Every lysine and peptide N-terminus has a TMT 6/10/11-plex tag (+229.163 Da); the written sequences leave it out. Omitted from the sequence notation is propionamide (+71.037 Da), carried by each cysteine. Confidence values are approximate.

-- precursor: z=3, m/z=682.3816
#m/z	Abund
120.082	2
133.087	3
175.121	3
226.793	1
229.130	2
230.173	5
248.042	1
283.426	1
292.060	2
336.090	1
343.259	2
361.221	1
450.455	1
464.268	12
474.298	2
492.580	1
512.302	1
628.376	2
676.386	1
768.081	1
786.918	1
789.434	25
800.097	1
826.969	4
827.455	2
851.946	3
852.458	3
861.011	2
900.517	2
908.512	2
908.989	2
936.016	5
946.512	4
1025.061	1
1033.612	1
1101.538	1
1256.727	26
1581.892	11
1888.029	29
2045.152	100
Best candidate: LMYFKDPLDAFAR
Est. probability: 99%
Chemical formula: C91[13C]8H151N19[15N]2O23S
Calculated mass: 2044.1221 Da
Error: +0.4 ppm
From protein: ArfGAP with dual PH domains 1 (Adap1, E9PY16)
Protein positions: 282-294
Order taken from the database: Y3-D6, P7-D9, F11-A12
Explained peaks: 120.082 = imm(F), 175.121 = y1, 229.130 = y2-NH3, 230.173 = tag ion, 343.259 = b1, 464.268 = y4, 474.298 = b2, 676.386 = p-H2O^3, 789.434 = y7, 826.969 = b10^2, 851.946 = y12^2, 936.016 = b12^2, 1256.727 = b6, 1581.892 = b9, 2045.152 = p

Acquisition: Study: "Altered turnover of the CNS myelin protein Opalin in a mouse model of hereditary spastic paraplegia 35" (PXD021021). Derived from Mus musculus. The sample: material: brain myelin; mixed conditions: wild type and FA2H knockout at 6, 13 and 17 months. The proteins underwent trypsin digestion. Instrument = LTQ Orbitrap Velos. Processing: isotope clusters collapsed and converted to charge 1; other peaks left as measured.